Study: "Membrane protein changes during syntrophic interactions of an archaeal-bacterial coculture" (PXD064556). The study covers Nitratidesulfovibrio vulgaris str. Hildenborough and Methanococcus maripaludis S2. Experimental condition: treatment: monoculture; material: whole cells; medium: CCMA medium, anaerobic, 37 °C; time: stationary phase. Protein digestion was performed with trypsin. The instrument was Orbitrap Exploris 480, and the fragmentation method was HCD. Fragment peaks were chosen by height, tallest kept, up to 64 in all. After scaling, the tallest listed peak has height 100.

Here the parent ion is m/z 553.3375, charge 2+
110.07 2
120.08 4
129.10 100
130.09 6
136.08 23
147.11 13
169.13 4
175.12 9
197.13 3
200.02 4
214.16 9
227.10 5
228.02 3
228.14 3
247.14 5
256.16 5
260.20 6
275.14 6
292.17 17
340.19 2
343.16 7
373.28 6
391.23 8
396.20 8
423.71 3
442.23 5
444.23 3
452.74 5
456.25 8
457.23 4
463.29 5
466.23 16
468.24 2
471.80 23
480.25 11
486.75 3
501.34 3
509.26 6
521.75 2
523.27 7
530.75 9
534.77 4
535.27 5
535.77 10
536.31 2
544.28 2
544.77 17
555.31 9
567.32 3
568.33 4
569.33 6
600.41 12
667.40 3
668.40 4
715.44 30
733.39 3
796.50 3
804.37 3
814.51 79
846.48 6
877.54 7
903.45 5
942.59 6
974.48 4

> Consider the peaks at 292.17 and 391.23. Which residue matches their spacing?
It works out to 99.06, which fits valine (V) (residue mass 99.07).

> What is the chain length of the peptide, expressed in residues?
Its length is 9 residues.

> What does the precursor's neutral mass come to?
The neutral mass is 1104.660 Da, from (m/z − 1.00728) × 2.

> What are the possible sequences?
* YKVDVQLLK (0.99)

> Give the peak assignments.
147.11 is y1, 260.20 is y2, 373.28 is y3, 501.34 is y4, 600.41 is y5, 715.44 is y6, 814.51 is y7, 471.80 is y8++, 292.17 is b2, 391.23 is b3, 733.39 is b6, 846.48 is b7, 129.10 is y1-H2O, 130.09 is y1-NH3, 796.50 is y7-H2O, 463.29 is y8-NH3++, 275.14 is b2-NH3, 228.14 is int VQ, 343.16 is int DVQ, 442.23 is int VDVQ, 456.25 is int DVQL, 136.08 is immonium Y